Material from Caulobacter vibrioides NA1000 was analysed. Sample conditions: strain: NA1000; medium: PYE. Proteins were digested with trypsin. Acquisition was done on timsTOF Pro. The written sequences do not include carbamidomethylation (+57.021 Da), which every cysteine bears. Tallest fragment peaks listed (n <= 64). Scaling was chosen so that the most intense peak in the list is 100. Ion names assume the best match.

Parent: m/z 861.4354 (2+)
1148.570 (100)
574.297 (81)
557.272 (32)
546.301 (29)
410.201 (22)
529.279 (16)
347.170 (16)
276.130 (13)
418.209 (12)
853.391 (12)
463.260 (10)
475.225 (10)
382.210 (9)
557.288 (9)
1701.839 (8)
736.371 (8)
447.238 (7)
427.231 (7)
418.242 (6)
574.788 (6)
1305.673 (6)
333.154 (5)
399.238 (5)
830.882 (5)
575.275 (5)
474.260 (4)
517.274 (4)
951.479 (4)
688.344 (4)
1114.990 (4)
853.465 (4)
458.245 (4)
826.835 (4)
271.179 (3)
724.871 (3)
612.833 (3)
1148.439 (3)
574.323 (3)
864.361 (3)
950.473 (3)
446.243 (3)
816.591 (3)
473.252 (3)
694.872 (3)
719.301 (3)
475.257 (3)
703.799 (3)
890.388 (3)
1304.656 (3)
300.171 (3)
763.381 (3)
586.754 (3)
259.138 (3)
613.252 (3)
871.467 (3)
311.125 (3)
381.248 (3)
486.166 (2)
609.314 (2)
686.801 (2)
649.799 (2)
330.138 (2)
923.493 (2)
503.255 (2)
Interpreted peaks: 736.371 y6, 950.473 y8, 1148.570 y10, 574.788 y10++, 1304.656 y12, 688.344 y13++, 276.130 b2, 347.170 b3, 418.209 b4, 475.225 b5, 574.297 b6, 871.467 b9, 271.179 y2-NH3, 557.272 b6-NH3, 853.465 b9-H2O, 546.301 a6, 951.479 y8 isotope
Match: FQAAGVPTVDYGNNIR
ID confidence: 99%
Theoretical neutral mass: 1720.8533 Da | Mass error: +1.7 ppm | Explained intensity: 60% | Cleavages seen: 8 of 15 | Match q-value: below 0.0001 | Protein's organism: Caulobacter vibrioides | Measured neutral mass: 1720.856 Da | Residues the ladder does not order: F1-Q2, P7-T8, Y11-R16